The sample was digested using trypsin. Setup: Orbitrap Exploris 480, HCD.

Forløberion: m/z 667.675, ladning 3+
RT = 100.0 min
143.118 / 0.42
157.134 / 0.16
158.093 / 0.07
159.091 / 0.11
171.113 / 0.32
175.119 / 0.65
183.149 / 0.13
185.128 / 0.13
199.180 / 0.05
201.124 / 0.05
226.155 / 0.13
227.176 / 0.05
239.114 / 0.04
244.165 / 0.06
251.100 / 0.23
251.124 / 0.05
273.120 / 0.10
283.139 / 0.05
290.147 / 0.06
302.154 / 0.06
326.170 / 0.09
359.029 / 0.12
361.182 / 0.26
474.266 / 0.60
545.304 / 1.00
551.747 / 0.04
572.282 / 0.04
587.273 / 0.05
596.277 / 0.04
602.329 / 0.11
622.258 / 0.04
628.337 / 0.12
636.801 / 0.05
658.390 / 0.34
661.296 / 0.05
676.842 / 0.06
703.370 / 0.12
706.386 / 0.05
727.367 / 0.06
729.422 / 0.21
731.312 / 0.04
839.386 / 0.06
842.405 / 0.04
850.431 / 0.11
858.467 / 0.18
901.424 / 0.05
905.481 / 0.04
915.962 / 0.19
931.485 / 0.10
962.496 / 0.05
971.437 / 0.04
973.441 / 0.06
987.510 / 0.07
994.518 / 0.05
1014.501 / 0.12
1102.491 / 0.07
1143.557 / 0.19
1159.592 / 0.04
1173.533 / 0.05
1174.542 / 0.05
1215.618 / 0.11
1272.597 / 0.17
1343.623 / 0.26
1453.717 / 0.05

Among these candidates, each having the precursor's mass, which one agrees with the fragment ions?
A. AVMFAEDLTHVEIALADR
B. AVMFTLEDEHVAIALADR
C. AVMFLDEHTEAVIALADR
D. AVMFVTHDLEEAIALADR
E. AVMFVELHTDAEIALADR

Option: D; peptide: AVMFVTHDLEEAIALADR. Matching b and y ions: 11 for A, 16 for B, 13 for C, 24 for D and 16 for E.

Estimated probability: 99%
Annotation:
* 143.12 = a2
* 157.13 = int(AI-CO)
* 158.09 = y1-NH3
* 171.11 = b2
* 175.12 = y1
* 185.13 = int(AI)
* 201.12 = int(VT)
* 239.11 = int(TH)
* 273.12 = y2-NH3
* 290.15 = y2
* 302.15 = b3
* 361.18 = y3
* 474.27 = y4
* 545.30 = y5
* 572.28 = b10++
* 636.80 = b11++
* 658.39 = y6
* 676.84 = y12++
* 727.37 = y13++
* 729.42 = y7
* 850.43 = y15++
* 858.47 = y8
* 901.42 = b8
* 915.96 = y16++
* 987.51 = y9
* 1014.50 = b9
* 1143.56 = b10
* 1215.62 = y11
* 1272.60 = b11
* 1343.62 = b12
* 1453.72 = y13